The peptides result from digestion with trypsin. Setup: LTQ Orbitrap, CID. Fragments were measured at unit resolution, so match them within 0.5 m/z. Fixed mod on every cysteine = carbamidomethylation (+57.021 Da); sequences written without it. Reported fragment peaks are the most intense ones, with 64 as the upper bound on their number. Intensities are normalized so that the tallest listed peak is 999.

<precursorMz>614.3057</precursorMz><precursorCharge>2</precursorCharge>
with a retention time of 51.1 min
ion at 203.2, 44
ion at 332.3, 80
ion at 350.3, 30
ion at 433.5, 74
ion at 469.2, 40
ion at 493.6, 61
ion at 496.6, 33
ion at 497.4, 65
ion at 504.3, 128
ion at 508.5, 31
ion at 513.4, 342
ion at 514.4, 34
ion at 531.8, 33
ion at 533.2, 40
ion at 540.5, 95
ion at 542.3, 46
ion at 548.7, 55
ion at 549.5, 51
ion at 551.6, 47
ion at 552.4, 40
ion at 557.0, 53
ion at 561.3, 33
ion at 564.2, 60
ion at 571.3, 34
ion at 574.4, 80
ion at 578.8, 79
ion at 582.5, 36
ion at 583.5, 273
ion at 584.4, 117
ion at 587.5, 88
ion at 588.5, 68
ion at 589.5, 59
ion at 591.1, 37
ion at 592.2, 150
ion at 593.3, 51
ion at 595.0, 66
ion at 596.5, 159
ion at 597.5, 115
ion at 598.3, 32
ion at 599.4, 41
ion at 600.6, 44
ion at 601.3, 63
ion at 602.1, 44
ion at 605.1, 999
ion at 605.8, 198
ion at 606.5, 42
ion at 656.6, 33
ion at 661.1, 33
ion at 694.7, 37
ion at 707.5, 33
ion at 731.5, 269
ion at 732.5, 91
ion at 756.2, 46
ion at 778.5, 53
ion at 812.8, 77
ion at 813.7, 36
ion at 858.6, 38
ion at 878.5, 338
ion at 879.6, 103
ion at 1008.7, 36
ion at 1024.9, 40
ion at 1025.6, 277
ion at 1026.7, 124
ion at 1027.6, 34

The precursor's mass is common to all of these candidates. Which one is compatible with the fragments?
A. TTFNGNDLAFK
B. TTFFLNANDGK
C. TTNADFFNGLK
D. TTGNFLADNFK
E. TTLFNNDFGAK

The answer is TTFFLNANDGK, option B. The number of matched b and y ions is 8 for A, 11 for B, 5 for C, 5 for D and 4 for E.

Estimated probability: 99%
Assigned peaks: 605.1 [prec-H2O++], 513.4 [y9++], 878.5 [y8], 1025.6 [y9], 731.5 [y7], 504.3 [y5], 1026.7 [y9 isotope], 879.6 [y8 isotope], 732.5 [y7 isotope], 332.3 [b3-H2O], 497.4 [b4], 601.3 [y6-NH3], 778.5 [b7-NH3], 203.2 [b2], 469.2 [a4], 707.5 [b6-NH3], 350.3 [b3]